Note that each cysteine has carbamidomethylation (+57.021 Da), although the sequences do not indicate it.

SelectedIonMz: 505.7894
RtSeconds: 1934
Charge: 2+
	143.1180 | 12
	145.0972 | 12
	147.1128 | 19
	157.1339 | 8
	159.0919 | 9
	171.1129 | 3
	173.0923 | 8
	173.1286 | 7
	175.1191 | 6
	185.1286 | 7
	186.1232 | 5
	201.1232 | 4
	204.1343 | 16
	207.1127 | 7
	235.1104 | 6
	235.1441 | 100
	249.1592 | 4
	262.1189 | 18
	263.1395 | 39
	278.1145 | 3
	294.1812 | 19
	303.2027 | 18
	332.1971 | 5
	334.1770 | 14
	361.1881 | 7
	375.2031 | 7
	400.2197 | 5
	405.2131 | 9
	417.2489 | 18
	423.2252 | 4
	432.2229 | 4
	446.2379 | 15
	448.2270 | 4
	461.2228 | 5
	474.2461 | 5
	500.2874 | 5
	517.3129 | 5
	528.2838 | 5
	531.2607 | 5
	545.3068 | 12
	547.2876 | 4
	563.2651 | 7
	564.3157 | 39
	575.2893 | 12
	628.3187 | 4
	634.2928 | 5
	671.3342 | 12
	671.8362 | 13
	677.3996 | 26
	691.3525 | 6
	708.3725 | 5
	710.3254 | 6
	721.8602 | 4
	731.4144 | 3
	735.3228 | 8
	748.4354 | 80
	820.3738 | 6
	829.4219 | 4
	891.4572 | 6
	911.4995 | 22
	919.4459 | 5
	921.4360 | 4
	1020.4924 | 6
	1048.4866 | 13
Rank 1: VYAIFNVGK - very strong, 99%
Elemental formula: C49H75N11O12 | Share of listed intensity explained: 66% | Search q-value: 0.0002 | Observed mass: 1009.564 Da | Order not shown by the fragments: none
Ions assigned:
m/z 235.14: a2+
m/z 748.44: y7+
m/z 263.14: b2+
m/z 564.32: y5+
m/z 677.40: y6+
m/z 911.50: y8+
m/z 147.11: y1+
m/z 262.12: internal FN
m/z 303.20: y3+
m/z 417.25: y4+
m/z 204.13: y2+
m/z 446.24: internal AIFN
m/z 334.18: b3+
m/z 157.13: internal AI-CO
m/z 185.13: internal AI
m/z 207.11: internal YA-CO
m/z 375.20: internal IFN
m/z 361.19: internal FNV
m/z 235.11: internal YA
m/z 691.35: b6-NH3+
m/z 332.20: internal AIF
m/z 186.12: y2-H2O+
m/z 400.22: y4-NH3+
m/z 708.37: b6+
m/z 547.29: y5-NH3+
m/z 731.41: y7-NH3+

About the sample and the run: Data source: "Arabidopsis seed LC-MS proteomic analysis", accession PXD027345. The sample was sourced from Arabidopsis thaliana. The sample: strain: Columbia-0; material: germinating seeds; genotype: wild type; extract: total protein, chloroform/methanol precipitation, tryptic digest. Cleaved with trypsin. Spectra from Q Exactive HF, fragmentation method HCD.